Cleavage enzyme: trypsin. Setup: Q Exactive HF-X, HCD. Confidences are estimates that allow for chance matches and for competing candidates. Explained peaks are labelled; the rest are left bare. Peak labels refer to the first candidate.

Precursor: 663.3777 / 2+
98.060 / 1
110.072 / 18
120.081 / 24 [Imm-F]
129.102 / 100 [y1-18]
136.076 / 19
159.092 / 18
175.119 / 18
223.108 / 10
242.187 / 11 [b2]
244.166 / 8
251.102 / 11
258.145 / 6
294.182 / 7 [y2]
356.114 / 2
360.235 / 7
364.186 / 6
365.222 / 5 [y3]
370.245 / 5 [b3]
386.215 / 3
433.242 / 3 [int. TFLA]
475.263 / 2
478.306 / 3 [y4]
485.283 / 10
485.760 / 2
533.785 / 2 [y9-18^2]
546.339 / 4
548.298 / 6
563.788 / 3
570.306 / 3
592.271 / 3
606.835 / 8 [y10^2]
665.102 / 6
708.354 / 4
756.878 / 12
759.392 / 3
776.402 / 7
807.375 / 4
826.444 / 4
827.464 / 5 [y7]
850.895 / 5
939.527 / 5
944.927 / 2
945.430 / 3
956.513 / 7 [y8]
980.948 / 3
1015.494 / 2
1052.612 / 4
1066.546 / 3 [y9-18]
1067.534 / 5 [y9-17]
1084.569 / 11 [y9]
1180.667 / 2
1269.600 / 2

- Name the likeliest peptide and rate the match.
  LKQETTFLAFK - firm

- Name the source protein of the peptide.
  Integrator complex subunit 12 (Ints12, Q9D168), residues 252 to 262.

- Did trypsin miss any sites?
  n = 1; after K2.

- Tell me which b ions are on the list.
  b2 and b3.

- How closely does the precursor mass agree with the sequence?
  By calculation the m/z is 663.3768, which means an error of +1.3 ppm.